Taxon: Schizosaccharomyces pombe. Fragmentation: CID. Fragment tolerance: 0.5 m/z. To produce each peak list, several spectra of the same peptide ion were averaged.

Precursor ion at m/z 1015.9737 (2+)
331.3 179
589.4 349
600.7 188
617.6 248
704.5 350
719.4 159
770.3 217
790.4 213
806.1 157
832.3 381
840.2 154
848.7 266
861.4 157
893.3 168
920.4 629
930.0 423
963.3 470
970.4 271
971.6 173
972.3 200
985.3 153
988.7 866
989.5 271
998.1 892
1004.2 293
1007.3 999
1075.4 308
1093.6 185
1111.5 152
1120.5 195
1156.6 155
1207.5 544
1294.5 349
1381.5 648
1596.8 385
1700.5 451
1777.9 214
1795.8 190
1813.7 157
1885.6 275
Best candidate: ATYVSQSSSISSEDEEIAK
How sure: secure, 99%
Alternative assignments: nothing close
Modifications: none
Matched intensity: 46%
From protein: UPF0649 protein C1442.02 (SPCC1442.02, Q76PC4)
Protein positions: 275-293
Protein's organism: Schizosaccharomyces pombe
Order not fixed by the main ion series: A1-T2, S5-Q6, I10-S11, S12-E13, A18-K19
Fragment annotation:
mz,ion
331.3,y3+
589.4,y5+
704.5,y6+
920.4,y8+
1120.5,y10+
1207.5,y11+
1294.5,y12+
1381.5,y13+
1596.8,y15+
848.7,y16++
930.0,y17++
1111.5,b11+
1700.5,b16+
1813.7,b17+
719.4,b7-H2O+
806.1,b8-H2O+
893.3,b9-H2O+
1093.6,b11-H2O+
1795.8,b17-H2O+